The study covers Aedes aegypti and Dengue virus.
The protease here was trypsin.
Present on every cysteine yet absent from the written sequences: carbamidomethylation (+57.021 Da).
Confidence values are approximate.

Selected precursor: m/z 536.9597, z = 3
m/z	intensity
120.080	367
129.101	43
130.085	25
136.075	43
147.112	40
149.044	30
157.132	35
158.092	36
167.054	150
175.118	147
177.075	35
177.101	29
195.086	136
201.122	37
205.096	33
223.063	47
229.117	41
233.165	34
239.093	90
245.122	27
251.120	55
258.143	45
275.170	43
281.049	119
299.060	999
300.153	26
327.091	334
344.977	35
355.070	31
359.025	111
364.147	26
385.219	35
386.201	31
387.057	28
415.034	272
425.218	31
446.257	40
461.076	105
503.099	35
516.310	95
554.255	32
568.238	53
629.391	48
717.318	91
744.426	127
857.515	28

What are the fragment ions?
120.080 imm. F, 129.101 y1-H2O+, 130.085 y1-NH3+, 147.112 y1+, 177.101 a2+, 205.096 b2+, 258.143 y2-NH3+, 275.170 y2+, 300.153 int DIA, 364.147 int FTD, 385.219 y3-H2O+, 386.201 y3-NH3+, 516.310 y4+, 568.238 b5+, 629.391 y5+, 744.426 y6+, 857.515 y7+

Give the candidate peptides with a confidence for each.
FGFTDIALDLLQQK 0.99

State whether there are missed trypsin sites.
Missed cleavages: none.

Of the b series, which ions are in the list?
b2 and b5.